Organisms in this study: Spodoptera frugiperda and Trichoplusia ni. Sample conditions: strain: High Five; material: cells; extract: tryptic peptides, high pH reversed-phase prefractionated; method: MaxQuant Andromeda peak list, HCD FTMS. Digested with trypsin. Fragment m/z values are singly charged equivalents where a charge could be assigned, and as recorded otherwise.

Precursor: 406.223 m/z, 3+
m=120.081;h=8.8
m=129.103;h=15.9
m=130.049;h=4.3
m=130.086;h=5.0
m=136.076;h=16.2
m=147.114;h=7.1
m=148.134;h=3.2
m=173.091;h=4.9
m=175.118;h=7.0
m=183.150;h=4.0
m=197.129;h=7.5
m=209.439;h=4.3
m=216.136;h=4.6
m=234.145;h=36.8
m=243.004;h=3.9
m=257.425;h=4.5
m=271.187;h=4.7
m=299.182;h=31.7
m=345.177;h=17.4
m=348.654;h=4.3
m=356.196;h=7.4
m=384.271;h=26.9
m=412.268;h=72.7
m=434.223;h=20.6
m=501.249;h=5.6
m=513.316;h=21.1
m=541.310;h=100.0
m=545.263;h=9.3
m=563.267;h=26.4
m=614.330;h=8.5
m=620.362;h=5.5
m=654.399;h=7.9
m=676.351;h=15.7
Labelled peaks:
147.114,y1
234.145,y2
434.223,y4
563.267,y5
676.351,y6
299.182,b3
412.268,b4
541.310,b5
654.399,b6
129.103,y1-H2O
130.086,y1-NH3
216.136,y2-H2O
345.177,y3-H2O
173.091,y3-H2O++
271.187,a3
384.271,a4
513.316,a5
Best match: RAALELEAESK (confidence 0.99)
PTMs: none
Matched intensity: 80%
Cleavages seen: 7 of 10
Residues the ladder does not order: R1-A3, A8-E9